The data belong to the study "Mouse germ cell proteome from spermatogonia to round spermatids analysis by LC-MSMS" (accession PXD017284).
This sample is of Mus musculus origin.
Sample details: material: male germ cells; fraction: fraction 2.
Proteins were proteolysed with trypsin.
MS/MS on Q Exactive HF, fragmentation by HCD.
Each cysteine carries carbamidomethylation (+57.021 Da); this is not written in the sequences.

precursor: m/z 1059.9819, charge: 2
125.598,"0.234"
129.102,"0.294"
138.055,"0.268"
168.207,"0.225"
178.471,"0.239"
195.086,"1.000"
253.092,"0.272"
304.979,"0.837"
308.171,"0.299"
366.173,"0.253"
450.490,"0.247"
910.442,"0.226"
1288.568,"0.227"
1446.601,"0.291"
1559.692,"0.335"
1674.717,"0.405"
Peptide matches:
1. GHLHDLSAYDAEYATWNR [good, 90%]
Modified residues: none
Elemental formula: C94H131N27O30
Theoretical neutral mass: 2117.9555 Da
Precursor error: -3.0 ppm
Explained intensity: 55%
Backbone bonds with an ion: 6 of 17
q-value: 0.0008
Source protein: Splicing factor, suppressor of white-apricot homolog (Sfswap, Q3USH5)
Residues: 78-95
Species: Mus musculus
Residues the ladder does not order: G1-H2, S7-A8, Y9-R18
Assigned peaks:
1288.568 y10
1446.601 y12
1559.692 y13
1674.717 y14
195.086 b2
308.171 b3
253.092 internal HD
366.173 internal LHD